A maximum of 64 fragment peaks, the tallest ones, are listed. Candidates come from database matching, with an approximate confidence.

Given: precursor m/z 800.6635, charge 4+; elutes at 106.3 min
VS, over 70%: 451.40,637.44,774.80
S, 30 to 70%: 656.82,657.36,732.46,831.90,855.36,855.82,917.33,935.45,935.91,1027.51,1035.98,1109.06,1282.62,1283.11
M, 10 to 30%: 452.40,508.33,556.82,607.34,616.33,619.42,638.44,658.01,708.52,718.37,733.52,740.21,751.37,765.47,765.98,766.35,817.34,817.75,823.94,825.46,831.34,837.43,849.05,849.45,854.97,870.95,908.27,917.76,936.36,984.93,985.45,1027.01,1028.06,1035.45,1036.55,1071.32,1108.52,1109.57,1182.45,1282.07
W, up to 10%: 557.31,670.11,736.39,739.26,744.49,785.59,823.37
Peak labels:
y1 451.40
y2 637.44
y3 708.52
y4 837.43
y11^2 870.95
y12^2 935.91
y13^2 985.45
y14^2 1035.98
y15^2 1071.32
b3 619.42
b4 732.46
b16^2 1027.51
b17^2 1108.52
b18^2 1182.45
b20^2 1282.62
y1 13C 452.40
y2 13C 638.44
b4 13C 733.52
Leading candidate: [TMTpro]-TVNLPETATVEDVEEVYFEAWK[TMTpro] and a sodium ion in place of a proton (+21.982 Da), position not fixed by the fragments [probable]
Protein match: Vitamin B12-dependent ribonucleotide reductase (KY5_5933, A0A291QGW1); Residues: 667-688; Organism: Streptomyces formicae; Precursor neutral mass: 3198.625 Da

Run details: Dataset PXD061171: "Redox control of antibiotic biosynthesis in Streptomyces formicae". The sample is from Streptomyces formicae. The sample: material: whole-cell biomass; medium: SFM agar; time: 5 days growth. The digest was prepared with trypsin. How were the spectra acquired? On Orbitrap Eclipse, using CID. Fragment tolerance: 0.5 m/z.